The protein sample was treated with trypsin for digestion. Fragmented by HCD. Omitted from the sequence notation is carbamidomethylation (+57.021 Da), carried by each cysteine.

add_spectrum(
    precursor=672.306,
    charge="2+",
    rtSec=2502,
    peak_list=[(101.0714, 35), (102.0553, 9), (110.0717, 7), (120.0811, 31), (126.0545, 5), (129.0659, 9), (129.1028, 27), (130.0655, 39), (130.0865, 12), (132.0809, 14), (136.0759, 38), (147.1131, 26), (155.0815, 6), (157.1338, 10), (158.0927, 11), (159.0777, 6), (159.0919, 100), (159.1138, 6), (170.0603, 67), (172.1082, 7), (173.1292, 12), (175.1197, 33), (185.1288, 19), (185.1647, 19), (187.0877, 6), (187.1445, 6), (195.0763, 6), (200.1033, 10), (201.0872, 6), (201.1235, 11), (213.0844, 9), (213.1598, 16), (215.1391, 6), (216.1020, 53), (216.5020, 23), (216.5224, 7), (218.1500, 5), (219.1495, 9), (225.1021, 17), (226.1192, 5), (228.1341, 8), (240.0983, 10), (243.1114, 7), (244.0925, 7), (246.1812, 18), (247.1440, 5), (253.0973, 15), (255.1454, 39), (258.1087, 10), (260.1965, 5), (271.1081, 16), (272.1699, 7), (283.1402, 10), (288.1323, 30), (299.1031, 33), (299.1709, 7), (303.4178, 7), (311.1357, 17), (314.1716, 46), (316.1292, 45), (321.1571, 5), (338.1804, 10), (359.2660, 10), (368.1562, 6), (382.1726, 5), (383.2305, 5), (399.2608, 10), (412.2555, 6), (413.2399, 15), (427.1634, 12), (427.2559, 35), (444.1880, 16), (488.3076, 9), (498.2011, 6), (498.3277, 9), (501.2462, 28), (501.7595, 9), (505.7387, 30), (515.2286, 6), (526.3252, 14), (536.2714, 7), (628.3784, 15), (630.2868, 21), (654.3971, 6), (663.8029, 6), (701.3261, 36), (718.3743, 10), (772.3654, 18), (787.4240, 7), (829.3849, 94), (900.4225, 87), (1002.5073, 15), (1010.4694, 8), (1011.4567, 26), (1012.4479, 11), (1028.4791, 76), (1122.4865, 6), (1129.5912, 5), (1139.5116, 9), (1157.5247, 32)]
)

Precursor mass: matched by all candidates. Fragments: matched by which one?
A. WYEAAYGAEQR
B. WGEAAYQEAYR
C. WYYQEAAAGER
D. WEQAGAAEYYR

Answer: D
b and y ions with a match: 2 for A, 7 for B, 2 for C and 13 for D.

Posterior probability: 99%
Fragment annotation: {"Q immonium": 101.0714, "E immonium": 102.0553, "internal-AG": 129.0659, "Y immonium": 136.0759, "y1-NH3": 158.0927, "W immonium": 159.0919, "internal-QA-CO": 172.1082, "y1": 175.1197, "internal-QA": 200.1033, "internal-AE": 201.0872, "internal-EQ-H2O": 240.0983, "internal-EQ": 258.1087, "a2": 288.1323, "b2": 316.1292, "y2-NH3": 321.1571, "y2": 338.1804, "b3-NH3": 427.1634, "b3": 444.1880, "b4-NH3": 498.2011, "y3": 501.2462, "y9-H2O++": 505.7387, "b4": 515.2286, "y4": 630.2868, "y5": 701.3261, "y6": 772.3654, "y7": 829.3849, "y8": 900.4225, "y9-H2O": 1010.4694, "y9-NH3": 1011.4567, "y9": 1028.4791, "y10-H2O": 1139.5116, "y10": 1157.5247}